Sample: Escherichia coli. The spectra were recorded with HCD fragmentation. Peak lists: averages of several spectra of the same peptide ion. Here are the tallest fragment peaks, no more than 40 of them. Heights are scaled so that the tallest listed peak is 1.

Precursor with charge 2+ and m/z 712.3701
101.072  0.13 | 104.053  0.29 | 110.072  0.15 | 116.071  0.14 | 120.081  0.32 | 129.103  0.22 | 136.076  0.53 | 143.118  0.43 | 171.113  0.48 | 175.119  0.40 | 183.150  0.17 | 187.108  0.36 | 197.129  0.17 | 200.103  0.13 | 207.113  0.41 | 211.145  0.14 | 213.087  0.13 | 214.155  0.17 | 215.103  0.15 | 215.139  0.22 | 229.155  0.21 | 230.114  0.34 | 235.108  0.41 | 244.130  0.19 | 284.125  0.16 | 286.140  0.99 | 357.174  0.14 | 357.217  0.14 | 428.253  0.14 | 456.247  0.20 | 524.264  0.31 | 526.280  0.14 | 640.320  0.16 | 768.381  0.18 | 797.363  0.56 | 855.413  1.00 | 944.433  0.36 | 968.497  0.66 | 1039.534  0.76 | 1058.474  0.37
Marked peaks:
m/z 175.119: y1 +R
m/z 526.280: y4 +GFF
m/z 640.320: y5 +N
m/z 768.381: y6 +Q
m/z 855.413: y7 +S
m/z 968.497: y8 +I
m/z 1039.534: y9 +A
m/z 171.113: b2 +GL
m/z 286.140: b3 +D
m/z 456.247: b5 +VA
m/z 143.118: a2
m/z 428.253: a5
m/z 187.108: internal DV-28
m/z 215.103: internal DV
m/z 101.072: imm(Q)
m/z 120.081: imm(F)
ID: GLDVAISQNGFFR, 99%
PTMs: none; Calculated mass: 1422.7256 Da; Cleavages seen: 9 of 12; From protein: Flagellar hook protein FlgE (flgE, P75937); Residues whose order the peaks leave open: G1-L2, G10-F12